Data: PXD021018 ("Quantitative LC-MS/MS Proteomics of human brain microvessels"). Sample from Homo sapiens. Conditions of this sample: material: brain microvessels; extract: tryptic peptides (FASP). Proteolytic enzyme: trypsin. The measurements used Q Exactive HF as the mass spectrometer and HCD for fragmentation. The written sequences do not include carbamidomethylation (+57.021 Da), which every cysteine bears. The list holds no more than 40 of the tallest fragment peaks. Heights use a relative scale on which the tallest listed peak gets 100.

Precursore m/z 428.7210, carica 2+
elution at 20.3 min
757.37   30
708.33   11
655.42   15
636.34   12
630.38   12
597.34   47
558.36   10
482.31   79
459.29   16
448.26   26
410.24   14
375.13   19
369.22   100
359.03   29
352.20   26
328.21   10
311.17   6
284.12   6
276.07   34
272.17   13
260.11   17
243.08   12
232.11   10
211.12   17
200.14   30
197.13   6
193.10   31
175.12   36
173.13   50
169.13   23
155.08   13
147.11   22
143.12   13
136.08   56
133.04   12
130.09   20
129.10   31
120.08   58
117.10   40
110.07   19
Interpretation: VCDIPPR, 99%
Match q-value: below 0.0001; Neutral mass: 855.427 Da; Peptide ends: one end was not made by the enzyme; Order taken from the database: none
Peak identities:
- 133.04: immonium C(cam)
- 175.12: y1
- 232.11: a2
- 260.11: b2
- 272.17: y2
- 352.20: y3-NH3
- 369.22: y3
- 375.13: b3
- 482.31: y4
- 597.34: y5
- 757.37: y6